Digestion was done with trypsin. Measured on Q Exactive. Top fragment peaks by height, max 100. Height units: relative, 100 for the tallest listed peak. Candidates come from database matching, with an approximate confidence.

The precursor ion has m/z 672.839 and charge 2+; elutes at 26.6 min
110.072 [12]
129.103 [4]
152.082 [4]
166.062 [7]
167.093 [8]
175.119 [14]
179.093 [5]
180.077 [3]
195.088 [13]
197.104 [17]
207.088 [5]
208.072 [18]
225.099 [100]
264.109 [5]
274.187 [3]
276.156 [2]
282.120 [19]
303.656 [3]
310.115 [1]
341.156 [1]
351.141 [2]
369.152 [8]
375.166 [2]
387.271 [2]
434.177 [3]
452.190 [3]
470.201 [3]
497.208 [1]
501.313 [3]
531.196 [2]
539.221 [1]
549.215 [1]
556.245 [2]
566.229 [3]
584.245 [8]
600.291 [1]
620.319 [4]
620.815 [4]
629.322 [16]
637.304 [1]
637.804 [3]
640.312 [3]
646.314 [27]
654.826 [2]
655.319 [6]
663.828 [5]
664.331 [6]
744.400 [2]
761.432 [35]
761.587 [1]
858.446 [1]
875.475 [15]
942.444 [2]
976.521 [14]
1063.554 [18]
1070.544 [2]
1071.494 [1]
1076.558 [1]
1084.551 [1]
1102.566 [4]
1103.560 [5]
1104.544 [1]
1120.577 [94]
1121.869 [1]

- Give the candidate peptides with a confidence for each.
    SHGSTNPYNLVR	0.99

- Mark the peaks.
  225.099 (b2) | 1120.577 (y10) | 761.432 (y6) | 282.120 (b3) | 1063.554 (y9) | 197.104 (a2) | 629.322 (y11²⁺) | 875.475 (y7) | 175.119 (y1) | 976.521 (y8) | 195.088 (internal HG) | 110.072 (Imm-H) | 584.245 (b6) | 167.093 (internal HG-CO) | 369.152 (b4) | 664.331 (parent-H2O²⁺ iso1) | 264.109 (b3-H2O) | 207.088 (b2-H2O) | 1103.560 (y10-NH3) | 663.828 (parent-H2O²⁺) | 1102.566 (y10-H2O) | 620.815 (y11-H2O²⁺ iso1) | 620.319 (y11-H2O²⁺) | 566.229 (b6-H2O) | 452.190 (b5-H2O) | 501.313 (y4) | 470.201 (b5) | 274.187 (y2) | 744.400 (y6-NH3) | 351.141 (b4-H2O) | 387.271 (y3) | 375.166 (internal NPY) | 556.245 (a6) | 858.446 (y7-NH3) | 1071.494 (b10) | 341.156 (a4)

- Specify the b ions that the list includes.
  b2, b3, b4, b5, b6 and b10.